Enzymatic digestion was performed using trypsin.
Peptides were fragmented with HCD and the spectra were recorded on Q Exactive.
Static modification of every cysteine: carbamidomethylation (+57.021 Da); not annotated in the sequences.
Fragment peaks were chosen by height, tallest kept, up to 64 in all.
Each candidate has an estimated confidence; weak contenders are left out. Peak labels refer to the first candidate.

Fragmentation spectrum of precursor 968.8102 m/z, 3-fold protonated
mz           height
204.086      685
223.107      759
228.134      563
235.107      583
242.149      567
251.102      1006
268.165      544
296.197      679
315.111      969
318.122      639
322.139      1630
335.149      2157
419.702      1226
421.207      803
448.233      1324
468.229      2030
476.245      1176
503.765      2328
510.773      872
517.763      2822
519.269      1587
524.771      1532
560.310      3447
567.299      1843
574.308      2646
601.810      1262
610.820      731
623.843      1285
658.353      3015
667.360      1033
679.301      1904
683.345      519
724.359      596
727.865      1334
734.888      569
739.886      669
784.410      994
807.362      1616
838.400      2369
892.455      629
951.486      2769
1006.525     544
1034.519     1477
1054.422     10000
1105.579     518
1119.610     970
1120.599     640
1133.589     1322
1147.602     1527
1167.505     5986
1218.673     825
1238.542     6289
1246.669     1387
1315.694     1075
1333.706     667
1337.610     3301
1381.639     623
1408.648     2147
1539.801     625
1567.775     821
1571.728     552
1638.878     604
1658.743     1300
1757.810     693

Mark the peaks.
335.149 = y2, 448.233 = y3, 519.269 = y4, 679.301 = y5, 807.362 = y6, 1054.422 = y8, 1167.505 = y9, 1238.542 = y10, 1337.610 = y11, 1408.648 = y12, 1658.743 = y14, 1757.810 = y15, 268.165 = b3, 951.486 = b9, 476.245 = b9²⁺, 524.771 = b10²⁺, 1147.602 = b11, 574.308 = b11²⁺, 1246.669 = b12, 623.843 = b12²⁺, 1333.706 = b13, 667.360 = b13²⁺, 784.410 = b15²⁺, 318.122 = y2-NH3, 1315.694 = b13-H2O, 658.353 = b13-H2O²⁺, 739.886 = b14-H2O²⁺, 1119.610 = a11, 1218.673 = a12, 223.107 = int. SY-CO, 235.107 = int. YA, 242.149 = int. AVA, 251.102 = int. SY, 296.197 = int. PVV, 315.111 = int. PGC, 322.139 = int. SYA, 421.207 = int. VSYA

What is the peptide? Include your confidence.
LPGCPRGVNPVVSYAVALSCQCALCR
How sure: 0.99

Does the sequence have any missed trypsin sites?
Yes; the enzyme missed 1, after R6.

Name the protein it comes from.
Choriogonadotropin subunit beta variant 1 (CGB1, A6NKQ9), residues 119 to 144 (shared; other genes: 3).

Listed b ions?
b3, b9, b10, b11, b12, b13 and b15.